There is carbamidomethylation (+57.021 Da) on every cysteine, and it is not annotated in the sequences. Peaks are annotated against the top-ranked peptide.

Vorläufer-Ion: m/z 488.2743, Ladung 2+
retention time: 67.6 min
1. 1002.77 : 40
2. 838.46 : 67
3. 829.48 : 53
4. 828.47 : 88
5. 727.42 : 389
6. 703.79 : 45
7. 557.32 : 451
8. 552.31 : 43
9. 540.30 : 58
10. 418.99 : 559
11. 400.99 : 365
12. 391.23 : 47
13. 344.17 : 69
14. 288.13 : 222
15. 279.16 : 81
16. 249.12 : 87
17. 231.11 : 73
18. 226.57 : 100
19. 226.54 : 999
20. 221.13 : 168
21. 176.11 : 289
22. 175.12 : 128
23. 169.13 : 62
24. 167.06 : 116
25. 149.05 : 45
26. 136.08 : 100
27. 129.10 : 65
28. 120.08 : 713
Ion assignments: 175.12 is y1, 557.32 is y4, 279.16 is y4++, 727.42 is y6, 828.47 is y7, 249.12 is b2, 344.17 is y2-NH3, 540.30 is y4-NH3, 231.11 is b2-H2O, 288.13 is b3-H2O, 221.13 is a2, 120.08 is imm F
Plausible peptides:
1. FTGLPVWR (prob. 0.99)
Chemical formula: C48H70N12O10 | Theoretical neutral mass: 974.5338 Da | Precursor mass error: +0.3 ppm | Backbone bonds with an ion: 4 of 7 | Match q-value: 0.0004 | Neutral mass: 974.534 Da

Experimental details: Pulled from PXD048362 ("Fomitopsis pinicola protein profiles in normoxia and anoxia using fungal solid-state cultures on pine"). The sample was taken from Fomitopsis pinicola. Proteolysis was carried out with trypsin. MS/MS acquired on Orbitrap Exploris 480.